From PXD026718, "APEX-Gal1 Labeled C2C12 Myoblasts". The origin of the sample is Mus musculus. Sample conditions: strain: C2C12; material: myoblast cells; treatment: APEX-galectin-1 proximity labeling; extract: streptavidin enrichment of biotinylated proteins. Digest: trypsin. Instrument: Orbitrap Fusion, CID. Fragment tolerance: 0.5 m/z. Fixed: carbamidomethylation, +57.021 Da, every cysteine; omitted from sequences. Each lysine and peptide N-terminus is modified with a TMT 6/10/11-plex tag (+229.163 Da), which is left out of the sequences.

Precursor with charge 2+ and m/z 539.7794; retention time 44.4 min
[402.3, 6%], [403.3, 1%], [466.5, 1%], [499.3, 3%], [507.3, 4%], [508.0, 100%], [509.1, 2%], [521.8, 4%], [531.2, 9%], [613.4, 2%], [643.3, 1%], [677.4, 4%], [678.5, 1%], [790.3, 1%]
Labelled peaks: y5 at 677.4, b2 at 402.3, b4 at 643.3, b2 M+1 at 403.3, y5 M+1 at 678.5
Call: GDQLM(ox)NR
P(correct): 0.90
Not ruled out: n/a
Modifications: oxidation on M5
Calculated mass: 1077.5440 Da
Precursor error: +0.2 ppm
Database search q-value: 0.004
Stretches of unproven order: G1-D2, Q3-L4, M5-R7